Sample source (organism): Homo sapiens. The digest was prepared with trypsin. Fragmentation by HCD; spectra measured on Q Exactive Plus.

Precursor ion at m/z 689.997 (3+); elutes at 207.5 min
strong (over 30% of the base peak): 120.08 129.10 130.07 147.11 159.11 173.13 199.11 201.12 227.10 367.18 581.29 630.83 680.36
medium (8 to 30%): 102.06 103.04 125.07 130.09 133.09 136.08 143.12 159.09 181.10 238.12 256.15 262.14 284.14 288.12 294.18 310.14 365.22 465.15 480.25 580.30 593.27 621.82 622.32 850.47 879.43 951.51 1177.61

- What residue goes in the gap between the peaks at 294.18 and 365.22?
  The spacing of 71.04 matches alanine (A), whose residue mass is 71.04.

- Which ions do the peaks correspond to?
  y1 +K	147.11
y2 +F	294.18
y3 +A	365.22
y4 +D	480.25
y5 +T	581.29
y6 +V	680.36
y8 +GL	850.47
y9 +T	951.51
y11 +PE	1177.61
b2 +LS	201.12
y1-H2O	129.10
y1-NH3	130.09
y11-H2O²⁺	580.30
y12-H3PO4²⁺	630.83
a2	173.13
internal-PE-CO	199.11
internal-PE	227.10
internal-PW	284.14
internal-ETG	288.12
internal-PWT(ph)	465.15
Imm-E	102.06
Imm-F	120.08
Imm-W	159.09

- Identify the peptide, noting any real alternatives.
  LSPEPWT(ph)PETGLVTDAFK
P(correct): 0.98

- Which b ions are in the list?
  b2.

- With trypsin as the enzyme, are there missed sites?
  None.

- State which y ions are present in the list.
  y1, y2, y3, y4, y5, y6, y8, y9 and y11.